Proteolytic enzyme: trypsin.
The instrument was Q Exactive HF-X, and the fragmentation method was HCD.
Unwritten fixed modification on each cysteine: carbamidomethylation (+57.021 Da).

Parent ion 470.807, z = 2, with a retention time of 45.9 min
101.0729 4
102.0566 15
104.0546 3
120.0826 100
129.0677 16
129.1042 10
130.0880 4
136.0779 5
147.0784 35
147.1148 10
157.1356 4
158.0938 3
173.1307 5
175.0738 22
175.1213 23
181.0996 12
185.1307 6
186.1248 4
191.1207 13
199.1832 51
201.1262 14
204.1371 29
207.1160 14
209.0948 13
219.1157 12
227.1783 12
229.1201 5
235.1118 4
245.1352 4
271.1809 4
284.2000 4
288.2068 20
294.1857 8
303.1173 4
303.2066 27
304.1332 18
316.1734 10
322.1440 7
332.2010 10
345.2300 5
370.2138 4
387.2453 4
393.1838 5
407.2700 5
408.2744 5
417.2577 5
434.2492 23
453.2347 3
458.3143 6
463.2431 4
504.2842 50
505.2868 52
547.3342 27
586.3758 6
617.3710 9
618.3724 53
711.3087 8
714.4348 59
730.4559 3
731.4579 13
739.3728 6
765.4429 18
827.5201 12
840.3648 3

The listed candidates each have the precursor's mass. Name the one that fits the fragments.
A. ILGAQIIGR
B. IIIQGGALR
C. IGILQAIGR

It is A, ILGAQIIGR.

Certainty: 98%
Peaks accounted for:
- y(7), 714.4348
- a(2), 199.1832
- y(1), 175.1213
- y(8), 827.5201
- b(2), 227.1783
- y(5), 586.3758
- y(4), 458.3143
- y(3), 345.2300
- b(3), 284.2000
- imm(Q), 101.0729
- y(1)-NH3, 158.0938
Probable co-eluting peptide: SSFAIMVGK, charge 2, m/z 470.26; its peaks: y(1) 147.1148, b(2) 175.0738, y(2) 204.1371, y(3) 303.2066, b(3) 322.1440, b(4) 393.1838, y(4) 434.2492, y(5) 547.3342, y(6) 618.3724, y(7) 765.4429